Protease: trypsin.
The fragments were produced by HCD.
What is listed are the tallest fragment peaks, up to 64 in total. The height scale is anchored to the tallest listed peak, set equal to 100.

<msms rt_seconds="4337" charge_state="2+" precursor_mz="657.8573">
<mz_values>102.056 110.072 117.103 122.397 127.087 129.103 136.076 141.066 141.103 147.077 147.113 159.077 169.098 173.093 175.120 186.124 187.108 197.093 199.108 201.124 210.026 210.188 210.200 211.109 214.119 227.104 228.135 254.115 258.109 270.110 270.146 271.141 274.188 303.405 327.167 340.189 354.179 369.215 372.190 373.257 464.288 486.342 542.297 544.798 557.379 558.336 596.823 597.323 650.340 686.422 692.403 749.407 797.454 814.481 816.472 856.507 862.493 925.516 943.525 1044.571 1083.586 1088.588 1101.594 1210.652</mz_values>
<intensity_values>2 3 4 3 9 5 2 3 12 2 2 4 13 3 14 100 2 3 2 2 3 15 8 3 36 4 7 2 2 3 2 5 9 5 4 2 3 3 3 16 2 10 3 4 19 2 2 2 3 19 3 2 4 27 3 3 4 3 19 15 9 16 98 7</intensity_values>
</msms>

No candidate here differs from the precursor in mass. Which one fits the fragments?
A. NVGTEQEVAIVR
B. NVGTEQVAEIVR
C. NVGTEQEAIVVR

NVGTEQEAIVVR (C).

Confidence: very strong, 99%
Peak annotations:
  186.124 a2
  1101.594 y10
  214.119 b2
  814.481 y7
  943.525 y8
  686.422 y6
  557.379 y5
  373.257 y3
  1044.571 y9
  175.120 y1
  486.342 y4
  1083.586 y10-H2O
  274.188 y2
  271.141 b3
  797.454 y7-NH3
  159.077 internal-GT
  925.516 y8-H2O
  197.093 b2-NH3
  141.066 internal-GT-H2O
  542.297 y10-H2O 2+
  354.179 b4-H2O
  372.190 b4
  254.115 b3-NH3
  258.109 internal-EQ
  102.056 immonium E